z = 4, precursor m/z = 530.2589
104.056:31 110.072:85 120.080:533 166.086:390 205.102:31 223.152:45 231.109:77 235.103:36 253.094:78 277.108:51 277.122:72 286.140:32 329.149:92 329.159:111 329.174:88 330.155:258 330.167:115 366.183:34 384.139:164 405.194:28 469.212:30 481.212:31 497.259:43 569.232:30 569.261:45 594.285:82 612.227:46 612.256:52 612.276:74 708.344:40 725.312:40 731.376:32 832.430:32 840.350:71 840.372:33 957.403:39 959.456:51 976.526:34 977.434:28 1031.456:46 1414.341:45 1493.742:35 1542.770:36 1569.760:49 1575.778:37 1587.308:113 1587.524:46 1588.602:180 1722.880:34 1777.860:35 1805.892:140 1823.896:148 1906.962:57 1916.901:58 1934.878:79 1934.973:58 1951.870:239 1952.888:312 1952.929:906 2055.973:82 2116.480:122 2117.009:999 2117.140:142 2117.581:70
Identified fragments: {"166.086": "y1 +F", "384.139": "b3 +MDH", "612.256": "b5 +LD", "725.312": "b6 +I", "840.350": "b7 +D", "977.434": "b8 +H", "1575.778": "b13", "1722.880": "b14 +F", "1823.896": "b15 +T", "1952.929": "b16 +E", "277.122": "y2-H2O", "1805.892": "b15-H2O", "1934.878": "b16-H2O", "104.056": "a1", "366.183": "internal-DHL", "481.212": "internal-DHLD", "110.072": "imm. H", "120.080": "imm. F"}
Rank 1: MDHLDIDHNKKIDFTEF (99%)
Bond coverage: 9 of 16 | Source protein: Filaggrin (FLG, P20930) | Taxon: Homo sapiens | Order not fixed by the main ion series: M1-H3, L4-D5, N9-D13

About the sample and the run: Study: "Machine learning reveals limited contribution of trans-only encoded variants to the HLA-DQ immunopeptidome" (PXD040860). Sample: Homo sapiens. Experimental condition: run type: fraction series; strain: IHW09031; material: HLA-homozygous B lymphoblastoid cells; medium: RPMI with 15% fetal bovine serum and sodium pyruvate; extract: HLA-DQ-bound peptides (SPVL3 antibody affinity eluate); fraction: RP-HPLC fraction 16. The peptides under study were measured in the absence of a protease digestion step. The instrument used was TripleTOF 5600.